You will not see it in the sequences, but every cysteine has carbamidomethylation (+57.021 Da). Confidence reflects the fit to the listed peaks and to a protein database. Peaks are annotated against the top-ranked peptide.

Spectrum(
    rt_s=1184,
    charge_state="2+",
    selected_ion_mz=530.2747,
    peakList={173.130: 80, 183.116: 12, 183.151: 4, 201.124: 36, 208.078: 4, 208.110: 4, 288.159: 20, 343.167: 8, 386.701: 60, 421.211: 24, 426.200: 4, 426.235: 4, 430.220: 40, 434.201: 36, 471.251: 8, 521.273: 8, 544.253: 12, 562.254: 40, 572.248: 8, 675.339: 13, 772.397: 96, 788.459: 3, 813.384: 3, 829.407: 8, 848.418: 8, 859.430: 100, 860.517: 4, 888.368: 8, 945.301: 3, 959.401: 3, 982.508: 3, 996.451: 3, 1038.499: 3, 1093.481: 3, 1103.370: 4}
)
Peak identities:
  434.201 y4
  562.254 y5
  675.339 y6
  772.397 y7
  386.701 y7 2+
  859.430 y8
  430.220 y8 2+
  201.124 b2
  288.159 b3
  544.253 y5-H2O
  421.211 y8-H2O 2+
  183.116 b2-H2O
  173.130 a2
  521.273 precursor-H2O 2+
  426.235 int(SPIQ)
Top candidate: SLSPIQSGDR
Reliability: 99%
Modified residues: none
Calculated monoisotopic mass: 1058.5356 Da
Precursor mass error: -0.7 ppm
Cleavages seen: 5 of 9
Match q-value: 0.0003
Taxon: Cicer arietinum
Neutral mass: 1058.535 Da
Order taken from the database: S1-L2, S7-R10

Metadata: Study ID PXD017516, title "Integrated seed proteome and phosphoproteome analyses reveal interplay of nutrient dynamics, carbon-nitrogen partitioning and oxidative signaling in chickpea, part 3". This one is from Cicer arietinum. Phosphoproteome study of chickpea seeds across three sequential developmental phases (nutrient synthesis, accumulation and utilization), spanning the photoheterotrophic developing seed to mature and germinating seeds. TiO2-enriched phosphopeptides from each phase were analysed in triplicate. Protein digestion was performed with trypsin. Acquisition instrument: TripleTOF 6600.